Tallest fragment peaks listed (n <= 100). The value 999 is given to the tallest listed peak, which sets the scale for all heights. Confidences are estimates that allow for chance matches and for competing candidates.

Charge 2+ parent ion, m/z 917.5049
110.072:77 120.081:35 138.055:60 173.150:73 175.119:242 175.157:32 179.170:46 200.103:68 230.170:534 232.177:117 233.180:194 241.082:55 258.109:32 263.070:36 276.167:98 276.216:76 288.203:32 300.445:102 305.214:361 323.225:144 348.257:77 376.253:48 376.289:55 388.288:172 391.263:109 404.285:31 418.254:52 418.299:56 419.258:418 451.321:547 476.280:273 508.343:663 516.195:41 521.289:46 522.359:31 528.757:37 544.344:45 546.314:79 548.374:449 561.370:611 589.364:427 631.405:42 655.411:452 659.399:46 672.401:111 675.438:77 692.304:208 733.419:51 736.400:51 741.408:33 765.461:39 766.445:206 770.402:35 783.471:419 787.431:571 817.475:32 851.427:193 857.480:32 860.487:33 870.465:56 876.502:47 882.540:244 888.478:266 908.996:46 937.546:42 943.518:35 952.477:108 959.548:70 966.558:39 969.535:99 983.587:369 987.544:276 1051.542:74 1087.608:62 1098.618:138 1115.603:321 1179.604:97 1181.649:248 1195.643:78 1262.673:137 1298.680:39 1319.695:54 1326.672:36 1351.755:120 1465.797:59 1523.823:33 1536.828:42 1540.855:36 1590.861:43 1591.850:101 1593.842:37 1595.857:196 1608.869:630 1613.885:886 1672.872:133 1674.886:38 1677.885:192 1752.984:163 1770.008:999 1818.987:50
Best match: [+304.2071]-NGIM[+15.9949]DTVQFGK[+304.2071]
Conf.: high, 99%
Chemical formula: C68[13C]14H134N16[15N]4O24S | Calculated mass: 1832.9952 Da | Backbone bonds with an ion: 10 of 10 | Neutral mass: 1832.995 Da
Annotation:
451.321 y(1)
508.343 y(2)
655.411 y(3)
783.471 y(4)
882.540 y(5)
983.587 y(6)
1098.618 y(7)
419.258 b(1)
476.280 b(2)
589.364 b(3)
736.400 b(4)
851.427 b(5)
952.477 b(6)
1051.542 b(7)
1179.604 b(8)
1326.672 b(9)
765.461 y(4)-H2O
766.445 y(4)-NH3
966.558 y(6)-NH3
1181.649 y(8)-CH4SO
1351.755 y(10)-CH4SO
672.401 b(4)-CH4SO
787.431 b(5)-CH4SO
888.478 b(6)-CH4SO
987.544 b(7)-CH4SO
1115.603 b(8)-CH4SO
1262.673 b(9)-CH4SO
1319.695 b(10)-CH4SO
391.263 a(1)
561.370 a(3)
1298.680 a(9)
908.996 p-NH3++
120.081 imm(F)
305.214 whole tag

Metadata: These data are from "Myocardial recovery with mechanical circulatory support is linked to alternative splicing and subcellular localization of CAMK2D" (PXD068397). The sample was sourced from Homo sapiens. The proteins underwent trypsin digestion. Instrument: Q Exactive HF-X. Charge deconvolution was applied to those fragments whose charge was readable.